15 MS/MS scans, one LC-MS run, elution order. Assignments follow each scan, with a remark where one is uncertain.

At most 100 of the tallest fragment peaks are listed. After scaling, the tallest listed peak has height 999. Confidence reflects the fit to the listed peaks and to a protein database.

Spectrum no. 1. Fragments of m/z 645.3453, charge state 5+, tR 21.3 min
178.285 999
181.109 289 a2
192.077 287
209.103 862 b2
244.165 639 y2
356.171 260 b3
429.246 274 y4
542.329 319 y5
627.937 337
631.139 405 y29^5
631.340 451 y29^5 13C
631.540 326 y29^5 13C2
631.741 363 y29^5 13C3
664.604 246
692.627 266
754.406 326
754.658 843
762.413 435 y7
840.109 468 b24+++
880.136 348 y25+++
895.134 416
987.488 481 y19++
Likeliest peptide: AHFTKPNIVIKPNANSRPTGDTTGYLANPK
Estimated probability: 90%

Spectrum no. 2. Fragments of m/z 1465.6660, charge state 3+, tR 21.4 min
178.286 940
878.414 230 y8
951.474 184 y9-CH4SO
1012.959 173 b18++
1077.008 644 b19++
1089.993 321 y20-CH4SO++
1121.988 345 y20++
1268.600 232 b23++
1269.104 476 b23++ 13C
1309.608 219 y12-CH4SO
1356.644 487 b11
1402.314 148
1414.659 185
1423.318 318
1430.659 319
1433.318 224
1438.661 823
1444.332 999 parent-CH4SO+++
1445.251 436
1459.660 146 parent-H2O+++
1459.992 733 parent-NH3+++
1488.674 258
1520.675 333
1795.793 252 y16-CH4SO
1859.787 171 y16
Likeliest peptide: EIRIPTLEEC(+57.02)DVC(+57.02)HGSGAKPGTQPQTC(+57.02)PTC(+57.02)HGSGQVQM(+15.99)R
Estimated probability: 60%
Could also be: another sequence or form (40%)

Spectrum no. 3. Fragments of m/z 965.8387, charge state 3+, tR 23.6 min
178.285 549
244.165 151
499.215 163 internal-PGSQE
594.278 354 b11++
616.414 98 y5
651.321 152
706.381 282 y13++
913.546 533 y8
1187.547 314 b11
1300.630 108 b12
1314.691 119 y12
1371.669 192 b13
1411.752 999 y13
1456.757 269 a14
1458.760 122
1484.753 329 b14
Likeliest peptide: LGNTRPC(+57.02)TTADLALPGSQEPAEVTLRK
Estimated probability: 90%

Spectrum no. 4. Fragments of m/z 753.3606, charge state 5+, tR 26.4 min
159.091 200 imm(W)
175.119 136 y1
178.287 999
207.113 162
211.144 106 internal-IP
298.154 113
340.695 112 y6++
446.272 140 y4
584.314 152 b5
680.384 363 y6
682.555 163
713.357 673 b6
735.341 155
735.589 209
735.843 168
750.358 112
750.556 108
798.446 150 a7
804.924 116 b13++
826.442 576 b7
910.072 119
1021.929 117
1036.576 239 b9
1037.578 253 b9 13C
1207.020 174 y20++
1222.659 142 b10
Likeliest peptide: RNIAEEIPIWKEELC(+57.02)TQC(+57.02)NHC(+57.02)VAAC(+57.02)PHSAIR
Estimated probability: 90%

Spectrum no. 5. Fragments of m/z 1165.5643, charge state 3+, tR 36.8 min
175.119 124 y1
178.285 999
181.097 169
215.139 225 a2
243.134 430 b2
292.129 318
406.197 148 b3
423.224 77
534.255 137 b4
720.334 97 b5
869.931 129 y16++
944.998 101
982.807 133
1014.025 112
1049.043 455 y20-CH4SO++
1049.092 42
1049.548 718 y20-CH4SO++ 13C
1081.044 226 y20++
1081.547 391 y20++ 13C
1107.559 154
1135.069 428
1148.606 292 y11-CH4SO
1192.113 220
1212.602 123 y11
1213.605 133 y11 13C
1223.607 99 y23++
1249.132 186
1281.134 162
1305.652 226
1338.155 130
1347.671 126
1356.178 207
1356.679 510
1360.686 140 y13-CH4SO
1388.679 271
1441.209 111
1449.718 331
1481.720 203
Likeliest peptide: LEYQWTNNIGDAHTIGTRPDNGM(+15.99)LSLGVSYR
Estimated probability: 90%

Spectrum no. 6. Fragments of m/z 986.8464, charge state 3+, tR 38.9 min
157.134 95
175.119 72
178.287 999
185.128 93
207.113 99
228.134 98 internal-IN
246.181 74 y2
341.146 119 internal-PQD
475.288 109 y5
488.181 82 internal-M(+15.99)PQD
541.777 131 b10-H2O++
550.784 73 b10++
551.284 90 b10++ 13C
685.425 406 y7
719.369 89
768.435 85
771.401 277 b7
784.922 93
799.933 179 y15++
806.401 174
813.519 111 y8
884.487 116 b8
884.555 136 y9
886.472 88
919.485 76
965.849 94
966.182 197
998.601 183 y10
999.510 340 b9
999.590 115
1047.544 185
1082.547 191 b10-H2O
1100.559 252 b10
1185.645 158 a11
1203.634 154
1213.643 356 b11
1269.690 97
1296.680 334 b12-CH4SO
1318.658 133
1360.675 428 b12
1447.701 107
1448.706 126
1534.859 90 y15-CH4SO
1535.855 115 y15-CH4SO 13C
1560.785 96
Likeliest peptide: ERLSLGDLDTLM(+15.99)PQDM(+15.99)INAKPISAAVK
Estimated probability: 90%

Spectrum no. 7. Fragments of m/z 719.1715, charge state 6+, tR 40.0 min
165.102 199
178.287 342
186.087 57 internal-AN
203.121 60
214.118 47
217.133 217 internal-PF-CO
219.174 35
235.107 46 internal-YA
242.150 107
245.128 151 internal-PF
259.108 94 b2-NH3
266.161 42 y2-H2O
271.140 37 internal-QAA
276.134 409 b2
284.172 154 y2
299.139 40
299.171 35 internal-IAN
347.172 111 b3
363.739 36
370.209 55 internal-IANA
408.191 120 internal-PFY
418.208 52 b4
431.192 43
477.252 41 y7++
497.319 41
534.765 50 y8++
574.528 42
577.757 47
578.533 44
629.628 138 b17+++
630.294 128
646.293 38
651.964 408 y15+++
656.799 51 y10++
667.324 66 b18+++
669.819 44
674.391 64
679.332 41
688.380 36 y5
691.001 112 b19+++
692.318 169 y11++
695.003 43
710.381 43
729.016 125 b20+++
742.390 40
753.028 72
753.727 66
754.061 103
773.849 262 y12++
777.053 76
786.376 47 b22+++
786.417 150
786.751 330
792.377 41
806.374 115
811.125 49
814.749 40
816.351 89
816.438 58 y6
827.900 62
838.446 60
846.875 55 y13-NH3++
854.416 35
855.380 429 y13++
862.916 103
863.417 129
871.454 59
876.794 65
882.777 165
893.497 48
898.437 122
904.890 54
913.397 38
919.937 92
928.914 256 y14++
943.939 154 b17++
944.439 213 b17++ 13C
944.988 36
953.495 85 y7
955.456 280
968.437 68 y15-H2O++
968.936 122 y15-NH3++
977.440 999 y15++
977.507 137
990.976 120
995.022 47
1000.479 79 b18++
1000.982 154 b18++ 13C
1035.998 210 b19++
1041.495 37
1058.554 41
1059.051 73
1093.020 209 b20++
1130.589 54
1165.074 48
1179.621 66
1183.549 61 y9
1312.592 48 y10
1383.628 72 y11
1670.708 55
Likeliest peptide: FQAAMLAADDDRHITTEIANATPFYYAEDDHQQYLHK
Estimated probability: 99%

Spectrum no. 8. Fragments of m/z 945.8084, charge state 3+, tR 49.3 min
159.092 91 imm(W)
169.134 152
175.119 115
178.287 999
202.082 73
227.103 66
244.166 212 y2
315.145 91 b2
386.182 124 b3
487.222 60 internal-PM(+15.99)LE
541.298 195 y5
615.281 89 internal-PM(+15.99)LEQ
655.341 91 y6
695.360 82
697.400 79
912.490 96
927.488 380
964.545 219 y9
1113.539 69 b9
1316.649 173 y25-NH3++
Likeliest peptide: WQALPM(+15.99)LEQPVAAGEM(+15.99)SPVINPAEPK
Estimated probability: 90%

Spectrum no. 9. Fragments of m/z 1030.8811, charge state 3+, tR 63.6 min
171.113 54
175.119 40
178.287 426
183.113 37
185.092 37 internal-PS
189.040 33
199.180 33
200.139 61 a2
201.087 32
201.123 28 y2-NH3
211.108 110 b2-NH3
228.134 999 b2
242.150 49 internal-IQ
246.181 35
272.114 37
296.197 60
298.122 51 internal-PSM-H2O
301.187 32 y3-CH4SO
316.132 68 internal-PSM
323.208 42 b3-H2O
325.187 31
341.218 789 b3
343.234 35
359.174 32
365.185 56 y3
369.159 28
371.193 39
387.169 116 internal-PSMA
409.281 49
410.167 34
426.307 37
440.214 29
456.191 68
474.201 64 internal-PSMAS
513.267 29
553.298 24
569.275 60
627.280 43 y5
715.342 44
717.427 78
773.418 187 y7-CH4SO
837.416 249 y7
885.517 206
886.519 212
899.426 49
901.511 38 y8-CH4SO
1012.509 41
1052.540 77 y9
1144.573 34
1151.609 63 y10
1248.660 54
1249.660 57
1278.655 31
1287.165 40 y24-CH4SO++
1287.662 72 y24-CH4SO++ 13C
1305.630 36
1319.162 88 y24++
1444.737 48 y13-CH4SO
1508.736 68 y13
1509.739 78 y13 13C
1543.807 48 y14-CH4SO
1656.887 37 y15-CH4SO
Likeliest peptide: LNLIPSMASIQTTLVNNEVSKPLFDM(+15.99)AK
Estimated probability: 90%

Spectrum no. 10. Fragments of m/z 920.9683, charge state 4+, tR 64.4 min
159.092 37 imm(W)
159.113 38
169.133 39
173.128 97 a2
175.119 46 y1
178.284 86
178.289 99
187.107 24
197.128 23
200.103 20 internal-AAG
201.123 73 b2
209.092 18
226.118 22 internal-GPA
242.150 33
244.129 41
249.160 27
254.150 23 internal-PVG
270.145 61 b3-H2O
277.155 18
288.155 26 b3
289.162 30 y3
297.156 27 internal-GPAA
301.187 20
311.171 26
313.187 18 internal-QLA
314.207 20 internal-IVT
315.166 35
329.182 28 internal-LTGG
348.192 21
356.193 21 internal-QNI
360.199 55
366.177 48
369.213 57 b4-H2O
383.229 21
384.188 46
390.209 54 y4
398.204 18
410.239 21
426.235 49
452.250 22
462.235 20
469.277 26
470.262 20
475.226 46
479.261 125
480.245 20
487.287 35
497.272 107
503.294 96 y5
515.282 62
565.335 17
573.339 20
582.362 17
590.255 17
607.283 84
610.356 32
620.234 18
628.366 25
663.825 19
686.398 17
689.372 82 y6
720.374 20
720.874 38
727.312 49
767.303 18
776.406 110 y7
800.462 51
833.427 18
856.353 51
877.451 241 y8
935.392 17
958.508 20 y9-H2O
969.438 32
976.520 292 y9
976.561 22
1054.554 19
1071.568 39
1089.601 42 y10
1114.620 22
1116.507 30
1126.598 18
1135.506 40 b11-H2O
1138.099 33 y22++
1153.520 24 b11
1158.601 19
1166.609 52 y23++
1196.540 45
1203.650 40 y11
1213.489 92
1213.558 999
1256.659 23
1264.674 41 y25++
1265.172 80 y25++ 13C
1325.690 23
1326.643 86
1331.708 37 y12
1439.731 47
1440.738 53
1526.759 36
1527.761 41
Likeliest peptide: TVSVFGETC(+57.02)ATPVGPAAGPHTQLAQNIVTSWLTGGR
Estimated probability: 90%

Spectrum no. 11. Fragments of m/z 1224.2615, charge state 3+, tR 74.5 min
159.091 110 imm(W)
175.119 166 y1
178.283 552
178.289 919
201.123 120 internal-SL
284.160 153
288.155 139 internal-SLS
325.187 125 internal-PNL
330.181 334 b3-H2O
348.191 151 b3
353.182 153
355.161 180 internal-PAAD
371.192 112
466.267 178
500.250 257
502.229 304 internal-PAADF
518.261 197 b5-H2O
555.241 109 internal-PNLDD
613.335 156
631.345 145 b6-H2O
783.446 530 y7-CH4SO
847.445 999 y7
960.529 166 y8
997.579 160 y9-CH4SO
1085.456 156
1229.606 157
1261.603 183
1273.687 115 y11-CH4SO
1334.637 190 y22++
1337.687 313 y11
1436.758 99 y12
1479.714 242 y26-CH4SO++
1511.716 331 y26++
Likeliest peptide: FSLSTLPAADFPNLDDWQSEVEFTLPQATM(+15.99)KR
Estimated probability: 90%

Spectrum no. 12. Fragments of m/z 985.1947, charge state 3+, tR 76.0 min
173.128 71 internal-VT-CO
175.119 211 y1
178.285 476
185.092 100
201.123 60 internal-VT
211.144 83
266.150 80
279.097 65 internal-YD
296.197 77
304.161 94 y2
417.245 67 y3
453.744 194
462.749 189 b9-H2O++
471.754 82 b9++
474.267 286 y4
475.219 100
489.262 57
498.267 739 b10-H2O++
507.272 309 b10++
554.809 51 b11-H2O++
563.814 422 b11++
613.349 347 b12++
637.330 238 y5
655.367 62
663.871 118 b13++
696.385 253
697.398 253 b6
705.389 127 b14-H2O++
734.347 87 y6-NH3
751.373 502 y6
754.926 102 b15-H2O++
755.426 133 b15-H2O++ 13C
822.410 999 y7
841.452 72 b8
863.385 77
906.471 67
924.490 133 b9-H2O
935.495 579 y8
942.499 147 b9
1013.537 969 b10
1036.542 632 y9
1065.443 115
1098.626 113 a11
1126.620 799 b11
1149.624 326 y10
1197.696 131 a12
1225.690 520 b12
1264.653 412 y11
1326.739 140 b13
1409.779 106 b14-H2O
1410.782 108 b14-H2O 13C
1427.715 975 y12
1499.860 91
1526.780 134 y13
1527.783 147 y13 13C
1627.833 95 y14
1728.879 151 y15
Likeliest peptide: RLQLADGSTALVTTVYDLTLANYGLER
Estimated probability: 99%

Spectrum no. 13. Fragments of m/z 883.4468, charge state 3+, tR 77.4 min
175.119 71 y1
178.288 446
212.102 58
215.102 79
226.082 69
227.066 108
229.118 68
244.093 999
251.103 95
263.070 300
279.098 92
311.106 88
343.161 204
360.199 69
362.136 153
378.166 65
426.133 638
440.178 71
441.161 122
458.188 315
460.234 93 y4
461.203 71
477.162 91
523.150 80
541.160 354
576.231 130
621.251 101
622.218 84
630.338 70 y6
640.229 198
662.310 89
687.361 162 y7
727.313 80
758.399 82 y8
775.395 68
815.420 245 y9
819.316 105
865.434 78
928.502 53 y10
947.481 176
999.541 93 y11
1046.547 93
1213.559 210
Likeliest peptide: SMDVETISTGSLSLDIALGAGGLPMGR
Estimated probability: 90%

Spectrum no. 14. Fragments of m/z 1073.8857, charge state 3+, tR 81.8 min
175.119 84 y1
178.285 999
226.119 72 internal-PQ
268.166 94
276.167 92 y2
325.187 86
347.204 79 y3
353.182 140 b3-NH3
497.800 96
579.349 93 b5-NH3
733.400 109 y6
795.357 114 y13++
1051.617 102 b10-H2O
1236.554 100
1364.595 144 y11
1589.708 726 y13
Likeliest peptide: QQLLLTTLTGYALTLPQEDEEESWLATR
Estimated probability: 60%
Could also be: another sequence or form (40%)

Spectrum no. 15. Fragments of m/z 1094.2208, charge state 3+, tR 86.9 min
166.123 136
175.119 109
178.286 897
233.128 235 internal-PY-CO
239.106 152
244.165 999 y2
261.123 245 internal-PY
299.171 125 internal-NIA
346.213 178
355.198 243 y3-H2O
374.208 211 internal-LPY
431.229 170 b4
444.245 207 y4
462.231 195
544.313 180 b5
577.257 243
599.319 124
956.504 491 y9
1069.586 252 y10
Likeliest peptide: GLPYISVLTDPTMGGVSASFAM(+15.99)LGDLNIAEPK
Estimated probability: 30%
Could also be: GLPYISVLTDPTM(+15.99)GGVSASFAMLGDLNIAEPK (25%); another sequence or form (45%)
Too few site-determining ions to place the modification firmly.

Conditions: The biological source of the sample is Escherichia coli. The study develops and validates false-discovery-rate estimation for protein-protein interactions identified by crosslinking mass spectrometry in E. coli. In this dataset, complexes affinity-purified from E. coli K12 strains with endogenously SPA-tagged RpoB, NusG or YacL were crosslinked with the photoactivatable crosslinker sulfo-SDA. Crosslinked peptides were separated by size exclusion and acquired per fraction in duplicate injections to map the binding site of YacL on RNA polymerase. The sample: run type: fraction series; strain: K12; material: affinity pull-down eluate from cell lysate; genotype: SPA-tagged nusG; treatment: anti-FLAG pull-down, bait NusG; extract: sulfo-SDA crosslinked tryptic peptides, peptide size exclusion fraction; fraction: SEC fraction 06. The sample was digested using trypsin. What were the spectra measured on? Orbitrap Fusion Lumos.